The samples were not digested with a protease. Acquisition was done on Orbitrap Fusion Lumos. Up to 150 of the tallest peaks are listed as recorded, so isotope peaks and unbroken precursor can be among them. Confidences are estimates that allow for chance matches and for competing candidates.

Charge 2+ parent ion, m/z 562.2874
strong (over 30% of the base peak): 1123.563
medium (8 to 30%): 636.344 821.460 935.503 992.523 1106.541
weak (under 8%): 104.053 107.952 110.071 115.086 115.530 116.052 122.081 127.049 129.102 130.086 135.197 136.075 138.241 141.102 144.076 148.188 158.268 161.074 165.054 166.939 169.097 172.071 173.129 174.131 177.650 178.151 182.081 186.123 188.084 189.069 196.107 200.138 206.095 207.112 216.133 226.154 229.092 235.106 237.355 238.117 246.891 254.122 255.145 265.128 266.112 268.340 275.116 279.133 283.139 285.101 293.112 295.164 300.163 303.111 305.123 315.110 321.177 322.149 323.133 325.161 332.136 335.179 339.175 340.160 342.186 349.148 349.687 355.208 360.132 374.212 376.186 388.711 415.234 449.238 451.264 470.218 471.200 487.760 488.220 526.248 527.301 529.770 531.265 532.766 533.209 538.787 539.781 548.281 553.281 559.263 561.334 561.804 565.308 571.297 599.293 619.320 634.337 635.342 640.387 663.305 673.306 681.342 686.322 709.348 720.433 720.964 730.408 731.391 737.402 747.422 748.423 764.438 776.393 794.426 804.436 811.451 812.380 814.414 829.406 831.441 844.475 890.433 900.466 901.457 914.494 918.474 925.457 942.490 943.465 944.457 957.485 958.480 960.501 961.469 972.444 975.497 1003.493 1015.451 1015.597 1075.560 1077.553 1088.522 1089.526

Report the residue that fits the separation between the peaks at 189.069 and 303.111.
With a residue mass of 114.043, asparagine (N) matches the gap of 114.042.

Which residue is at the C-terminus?
Tyrosine (Y).

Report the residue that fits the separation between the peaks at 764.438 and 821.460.
The spacing comes out at 57.022. That corresponds to glycine (G), residue mass 57.021.

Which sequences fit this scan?
MGNGKANRLY
Posterior probability: 99%

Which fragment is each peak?
104.053 is immonium M | 136.075 is immonium Y | 144.076 is int(GN-CO) | 161.074 is a(2) | 172.071 is int(GN) | 182.081 is y(1) | 186.123 is int(GK) | 189.069 is b(2) | 200.138 is int(KA) | 229.092 is int(GNG) | 275.116 is a(3) | 285.101 is b(3)-H2O | 295.164 is y(2) | 300.163 is int(NGK) | 303.111 is b(3) | 332.136 is a(4) | 342.186 is int(ANR) | 360.132 is b(4) | 374.212 is y(6)-NH3++ | 451.264 is y(3) | 470.218 is b(5)-H2O | 471.200 is b(5)-NH3 | 531.265 is a(6) | 548.281 is y(4)-NH3 | 553.281 is prec-H2O++ | 559.263 is b(6) | 565.308 is y(4) | 619.320 is y(5)-NH3 | 636.344 is y(5) | 673.306 is b(7) | 764.438 is y(6) | 804.436 is y(7)-NH3 | 812.380 is b(8)-NH3 | 821.460 is y(7) | 829.406 is b(8) | 914.494 is a(9) | 918.474 is y(8)-NH3 | 925.457 is b(9)-NH3 | 935.503 is y(8) | 942.490 is b(9) | 975.497 is y(9)-NH3 | 992.523 is y(9) | 1123.563 is prec
Further peaks fit a co-eluting peptide: YANLHSKEY, 2+, precursor 562.77. Ions: 235.106 is b(2) | 349.148 is b(3) | 526.248 is y(4) | 599.293 is b(5) | 663.305 is y(5) | 686.322 is b(6) | 776.393 is y(6) | 814.414 is b(7) | 890.433 is y(7) | 943.465 is b(8) | 961.469 is y(8)